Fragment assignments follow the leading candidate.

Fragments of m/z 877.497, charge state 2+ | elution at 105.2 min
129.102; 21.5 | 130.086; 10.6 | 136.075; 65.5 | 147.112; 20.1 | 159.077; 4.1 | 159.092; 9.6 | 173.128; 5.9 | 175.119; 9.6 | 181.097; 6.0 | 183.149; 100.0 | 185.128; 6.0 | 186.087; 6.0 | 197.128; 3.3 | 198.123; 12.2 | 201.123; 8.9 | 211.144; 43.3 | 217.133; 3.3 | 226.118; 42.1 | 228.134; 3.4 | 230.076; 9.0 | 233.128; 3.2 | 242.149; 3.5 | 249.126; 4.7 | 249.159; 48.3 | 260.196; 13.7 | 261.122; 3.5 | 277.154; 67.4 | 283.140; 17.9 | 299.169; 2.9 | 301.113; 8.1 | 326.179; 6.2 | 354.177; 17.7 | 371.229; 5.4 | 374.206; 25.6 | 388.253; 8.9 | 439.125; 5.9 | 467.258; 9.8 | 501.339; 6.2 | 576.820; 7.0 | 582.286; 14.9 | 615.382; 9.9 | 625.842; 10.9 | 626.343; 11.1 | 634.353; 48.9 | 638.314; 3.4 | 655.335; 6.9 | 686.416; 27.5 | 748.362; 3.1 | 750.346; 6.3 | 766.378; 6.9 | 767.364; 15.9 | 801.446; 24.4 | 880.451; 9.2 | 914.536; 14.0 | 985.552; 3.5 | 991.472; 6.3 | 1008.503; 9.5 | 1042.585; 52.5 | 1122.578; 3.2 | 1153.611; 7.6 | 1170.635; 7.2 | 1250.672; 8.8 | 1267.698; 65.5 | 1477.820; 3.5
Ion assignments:
129.102 → y1-18
130.086 → y1-17
136.075 → imm Y
147.112 → y1
183.149 → internal-LP-28
185.128 → internal-AL
186.087 → internal-QG
198.123 → internal-PQ-28
211.144 → internal-LP
226.118 → internal-PQ
228.134 → internal-NL
242.149 → internal-LQ
249.159 → a2
260.196 → y2
277.154 → b2
283.140 → internal-PQG
299.169 → internal-ANL
301.113 → internal-DAN
354.177 → internal-PQGA
371.229 → y3-17
374.206 → b3
388.253 → y3
467.258 → internal-PQGAL
501.339 → y4
576.820 → y11-18^2
582.286 → internal-PQGALD
615.382 → y5
625.842 → y12-17^2
626.343 → y12-17^2 M+1
634.353 → y12^2
686.416 → y6
801.446 → y7
914.536 → y8
1042.585 → y10
1122.578 → b11-17
1153.611 → y11-17
1170.635 → y11
1250.672 → y12-17
1267.698 → y12
1477.820 → y14
Peptide matches:
1. YLPIPQGALDANLQLK	99%
Theoretical neutral mass: 1752.9774 Da | Matched intensity: 85% | Measured neutral mass: 1752.979 Da

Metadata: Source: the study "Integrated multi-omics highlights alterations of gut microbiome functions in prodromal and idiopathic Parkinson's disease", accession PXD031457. Conditions of this sample: organism: human gut metagenome; material: feces. Digestion of the proteins employed trypsin. The measurements were made on Q Exactive HF.